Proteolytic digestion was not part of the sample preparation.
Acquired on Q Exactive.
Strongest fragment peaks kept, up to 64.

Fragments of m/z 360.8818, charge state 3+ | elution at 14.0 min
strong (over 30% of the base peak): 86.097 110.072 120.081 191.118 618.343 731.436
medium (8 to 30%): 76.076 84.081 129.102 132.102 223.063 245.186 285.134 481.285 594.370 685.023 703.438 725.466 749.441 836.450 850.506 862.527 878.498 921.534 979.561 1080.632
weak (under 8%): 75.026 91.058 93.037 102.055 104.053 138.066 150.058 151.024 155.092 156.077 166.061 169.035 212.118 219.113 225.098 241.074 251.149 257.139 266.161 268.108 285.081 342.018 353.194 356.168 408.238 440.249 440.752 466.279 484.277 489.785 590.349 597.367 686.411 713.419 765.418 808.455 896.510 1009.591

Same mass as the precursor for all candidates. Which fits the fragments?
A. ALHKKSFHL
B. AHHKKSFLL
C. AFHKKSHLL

C: AFHKKSHLL. Count of matched b and y ions: 3 for A, 4 for B and 9 for C.

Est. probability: 99%
Annotation:
84.081 imm(K-17)
86.097 imm(L/I)
110.072 imm(H)
120.081 imm(F)
132.102 y1
191.118 a2
219.113 b2
225.098 int(SH)
245.186 y2
251.149 int(HL)
257.139 int(FH-28)
266.161 int(HK)
285.134 int(FH)
353.194 int(KSH)
356.168 b3
466.279 int(KSHL)
481.285 int(HKKS)
597.367 y5
725.466 y6
808.455 a7
836.450 b7
862.527 y7
1009.591 y8
1080.632 precursor